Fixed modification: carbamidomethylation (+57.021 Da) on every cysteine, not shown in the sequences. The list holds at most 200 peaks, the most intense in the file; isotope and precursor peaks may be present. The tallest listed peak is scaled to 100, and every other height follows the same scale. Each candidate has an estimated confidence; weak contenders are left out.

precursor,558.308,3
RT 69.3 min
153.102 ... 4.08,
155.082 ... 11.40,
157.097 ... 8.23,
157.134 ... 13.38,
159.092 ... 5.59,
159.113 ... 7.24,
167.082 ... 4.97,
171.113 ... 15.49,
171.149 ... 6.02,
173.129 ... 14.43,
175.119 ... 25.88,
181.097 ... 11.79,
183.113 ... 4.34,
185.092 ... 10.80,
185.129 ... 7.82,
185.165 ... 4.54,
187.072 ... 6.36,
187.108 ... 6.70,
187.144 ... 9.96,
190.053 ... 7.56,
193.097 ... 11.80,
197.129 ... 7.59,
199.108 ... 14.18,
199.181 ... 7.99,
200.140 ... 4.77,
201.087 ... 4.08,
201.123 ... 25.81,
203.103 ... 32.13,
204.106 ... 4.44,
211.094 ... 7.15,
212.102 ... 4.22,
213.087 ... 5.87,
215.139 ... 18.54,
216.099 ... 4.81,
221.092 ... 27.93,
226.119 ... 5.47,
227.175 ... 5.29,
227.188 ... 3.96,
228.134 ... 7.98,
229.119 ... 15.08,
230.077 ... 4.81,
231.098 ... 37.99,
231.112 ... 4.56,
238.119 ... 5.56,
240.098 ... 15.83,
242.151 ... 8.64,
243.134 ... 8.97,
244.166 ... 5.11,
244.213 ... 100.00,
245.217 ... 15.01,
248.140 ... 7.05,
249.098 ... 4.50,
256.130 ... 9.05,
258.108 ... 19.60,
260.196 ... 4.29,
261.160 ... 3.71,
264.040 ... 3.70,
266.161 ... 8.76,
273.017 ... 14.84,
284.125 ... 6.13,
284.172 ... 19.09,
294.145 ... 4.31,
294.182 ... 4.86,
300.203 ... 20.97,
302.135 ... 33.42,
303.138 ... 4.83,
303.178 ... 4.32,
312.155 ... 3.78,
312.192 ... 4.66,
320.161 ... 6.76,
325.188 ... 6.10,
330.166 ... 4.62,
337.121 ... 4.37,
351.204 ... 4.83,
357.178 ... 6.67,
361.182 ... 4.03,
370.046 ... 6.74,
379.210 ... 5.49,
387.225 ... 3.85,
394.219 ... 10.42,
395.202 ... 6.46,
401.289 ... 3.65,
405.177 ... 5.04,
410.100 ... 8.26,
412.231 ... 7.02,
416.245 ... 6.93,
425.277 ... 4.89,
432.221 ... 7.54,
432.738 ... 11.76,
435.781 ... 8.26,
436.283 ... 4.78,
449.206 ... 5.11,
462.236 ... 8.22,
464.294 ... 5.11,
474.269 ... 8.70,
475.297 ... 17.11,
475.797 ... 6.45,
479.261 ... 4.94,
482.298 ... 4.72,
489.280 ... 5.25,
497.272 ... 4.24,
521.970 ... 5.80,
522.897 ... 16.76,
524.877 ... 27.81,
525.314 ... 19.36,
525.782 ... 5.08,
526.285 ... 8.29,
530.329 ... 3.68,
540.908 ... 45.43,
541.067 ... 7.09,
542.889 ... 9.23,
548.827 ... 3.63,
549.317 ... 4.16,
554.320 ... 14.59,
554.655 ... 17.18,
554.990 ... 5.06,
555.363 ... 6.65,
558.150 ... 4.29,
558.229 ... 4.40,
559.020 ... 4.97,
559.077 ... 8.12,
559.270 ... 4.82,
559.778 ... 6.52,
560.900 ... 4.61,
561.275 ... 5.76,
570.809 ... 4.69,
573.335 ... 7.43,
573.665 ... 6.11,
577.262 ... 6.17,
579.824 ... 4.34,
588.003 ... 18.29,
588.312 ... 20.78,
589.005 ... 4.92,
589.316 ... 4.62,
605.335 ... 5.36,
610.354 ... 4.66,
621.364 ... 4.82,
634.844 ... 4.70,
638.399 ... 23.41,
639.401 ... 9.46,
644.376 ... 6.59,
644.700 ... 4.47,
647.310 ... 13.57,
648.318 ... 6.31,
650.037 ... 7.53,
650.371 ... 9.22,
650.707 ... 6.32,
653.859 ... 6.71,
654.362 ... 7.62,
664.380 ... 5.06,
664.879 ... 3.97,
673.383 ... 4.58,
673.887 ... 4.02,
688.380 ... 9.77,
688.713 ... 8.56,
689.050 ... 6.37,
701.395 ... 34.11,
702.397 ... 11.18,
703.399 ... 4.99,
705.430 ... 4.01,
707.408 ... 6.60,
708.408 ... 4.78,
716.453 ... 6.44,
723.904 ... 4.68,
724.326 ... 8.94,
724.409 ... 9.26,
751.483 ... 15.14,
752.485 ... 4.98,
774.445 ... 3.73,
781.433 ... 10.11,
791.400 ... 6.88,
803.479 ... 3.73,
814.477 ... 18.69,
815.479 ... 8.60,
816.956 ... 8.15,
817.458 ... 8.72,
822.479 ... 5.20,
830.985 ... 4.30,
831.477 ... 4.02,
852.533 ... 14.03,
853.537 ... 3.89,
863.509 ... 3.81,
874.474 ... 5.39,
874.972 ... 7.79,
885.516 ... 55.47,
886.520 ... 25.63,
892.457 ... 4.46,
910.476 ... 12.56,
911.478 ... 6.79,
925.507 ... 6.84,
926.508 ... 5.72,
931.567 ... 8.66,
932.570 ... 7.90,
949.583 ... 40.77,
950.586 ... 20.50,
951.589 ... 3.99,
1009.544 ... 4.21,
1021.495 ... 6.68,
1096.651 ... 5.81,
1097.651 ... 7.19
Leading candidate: YGVEQFPTILIQHK (firm, 99%)
Chemical formula: C79H121N19O21; Matched intensity: 17%; Backbone bonds with an ion: 11 of 13; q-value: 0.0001; Neutral mass: 1671.902 Da; Residues the ladder does not order: Y1-G2, H13-K14
Peak annotations:
193.097 → a2
221.092 → b2
266.161 → y2-H2O
284.172 → y2
320.161 → b3
394.219 → y3-H2O
395.202 → y3-NH3
412.231 → y3
449.206 → b4
475.297 → y8++
475.797 → y8++ isotope
525.314 → y4
548.827 → y9++
577.262 → b5
638.399 → y5
639.401 → y5 isotope
724.326 → b6
751.483 → y6
752.485 → y6 isotope
852.533 → y7
853.537 → y7 isotope
931.567 → y8-H2O
932.570 → y8-H2O isotope
949.583 → y8
950.586 → y8 isotope
951.589 → y8 2nd isotope
1096.651 → y9
1097.651 → y9 isotope

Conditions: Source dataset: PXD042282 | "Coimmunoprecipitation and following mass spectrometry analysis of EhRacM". The sample was taken from Entamoeba histolytica HM-1:IMSS. Recorded for this sample: strain: HM-1:IMSS; material: trophozoites; genotype: HA-EhRacM overexpression; treatment: DSP crosslinking; medium: BIS medium; extract: anti-HA co-immunoprecipitation eluate. Enzymatic digestion was performed using trypsin. Acquisition was done on Orbitrap Fusion Lumos.